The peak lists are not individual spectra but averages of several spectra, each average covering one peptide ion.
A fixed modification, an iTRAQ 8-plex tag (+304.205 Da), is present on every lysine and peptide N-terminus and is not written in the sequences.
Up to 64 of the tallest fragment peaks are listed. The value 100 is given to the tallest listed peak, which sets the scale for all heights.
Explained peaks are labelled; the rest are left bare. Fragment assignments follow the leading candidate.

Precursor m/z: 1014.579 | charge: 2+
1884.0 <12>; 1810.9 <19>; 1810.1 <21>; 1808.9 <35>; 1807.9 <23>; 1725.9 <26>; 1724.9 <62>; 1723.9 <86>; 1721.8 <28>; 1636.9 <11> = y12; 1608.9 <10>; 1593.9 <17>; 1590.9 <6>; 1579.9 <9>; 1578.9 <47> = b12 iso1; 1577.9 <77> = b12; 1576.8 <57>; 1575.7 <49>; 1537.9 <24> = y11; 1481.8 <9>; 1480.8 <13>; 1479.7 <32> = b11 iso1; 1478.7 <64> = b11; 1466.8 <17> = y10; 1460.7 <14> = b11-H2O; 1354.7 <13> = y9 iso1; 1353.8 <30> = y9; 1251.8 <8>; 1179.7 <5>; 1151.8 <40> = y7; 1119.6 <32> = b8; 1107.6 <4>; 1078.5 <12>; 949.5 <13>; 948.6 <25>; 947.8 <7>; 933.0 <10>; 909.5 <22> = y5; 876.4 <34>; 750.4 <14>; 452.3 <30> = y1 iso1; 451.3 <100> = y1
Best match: SVALSDLEMEVVK
Probability correct: 99%
Modifications: only the fixed ones
Order taken from the database: S5-D6, L7-E8, M9-V11

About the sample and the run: Species of origin: Arabidopsis thaliana. Fragmentation method: CID. Low-resolution MS/MS; allow 0.5 m/z on fragment masses.